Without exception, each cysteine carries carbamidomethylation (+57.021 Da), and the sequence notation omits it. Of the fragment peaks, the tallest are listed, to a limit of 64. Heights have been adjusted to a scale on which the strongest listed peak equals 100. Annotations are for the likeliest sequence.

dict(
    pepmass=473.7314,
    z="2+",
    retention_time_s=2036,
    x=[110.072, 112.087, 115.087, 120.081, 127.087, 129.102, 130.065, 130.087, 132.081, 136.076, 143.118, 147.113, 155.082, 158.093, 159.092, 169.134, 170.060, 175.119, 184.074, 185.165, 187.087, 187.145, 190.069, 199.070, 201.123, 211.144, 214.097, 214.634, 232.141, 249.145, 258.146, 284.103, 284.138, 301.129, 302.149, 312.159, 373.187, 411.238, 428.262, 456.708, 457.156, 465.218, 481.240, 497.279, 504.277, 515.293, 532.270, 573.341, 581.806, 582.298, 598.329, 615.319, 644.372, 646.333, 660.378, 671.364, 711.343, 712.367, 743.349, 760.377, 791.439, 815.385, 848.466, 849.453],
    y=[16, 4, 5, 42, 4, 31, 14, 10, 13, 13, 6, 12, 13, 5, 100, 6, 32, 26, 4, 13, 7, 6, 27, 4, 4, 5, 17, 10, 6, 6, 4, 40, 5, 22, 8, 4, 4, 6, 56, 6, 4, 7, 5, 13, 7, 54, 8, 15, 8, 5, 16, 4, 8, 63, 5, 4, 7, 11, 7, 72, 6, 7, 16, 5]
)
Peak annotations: y1+ 175.119; y2+ 232.141; y4+ 428.262; y4++ 214.634; y5+ 515.293; y6+ 646.333; y7+ 760.377; b2+ 301.129; y1-NH3+ 158.093; y4-NH3+ 411.238; y5-H2O+ 497.279; y5-H2O++ 249.145; y7-NH3+ 743.349; b2-NH3+ 284.103; precursor-NH3++ 465.218; Imm-R-NH3 112.087; Imm-W 159.092
ID: WNMSPVGR
Est. probability: 0.99
Close rivals: nothing close
Calculated mass: 945.4491 Da
Precursor error: -0.9 ppm
Intensity explained: 51%
Backbone bonds with an ion: 6 of 7
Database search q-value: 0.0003
Protein: Cytochrome c oxidase subunit 7B, mitochondrial (Cox7b, P56393)
Protein's organism: Mus musculus
Peptide ends: one end was not made by the enzyme

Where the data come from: Species listed for the study: Homo sapiens and Mus musculus. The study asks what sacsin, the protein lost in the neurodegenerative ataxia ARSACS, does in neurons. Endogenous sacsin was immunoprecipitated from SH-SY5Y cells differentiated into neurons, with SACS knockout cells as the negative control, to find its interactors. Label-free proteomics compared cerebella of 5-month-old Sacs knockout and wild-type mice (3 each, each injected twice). Sample details: strain: C57BL/6; material: cerebellum; genotype: Sacs knockout; extract: whole tissue lysate (8 M urea); method: Orbitrap Exploris 480. The enzyme used for digestion was trypsin. Method used for fragmentation: HCD.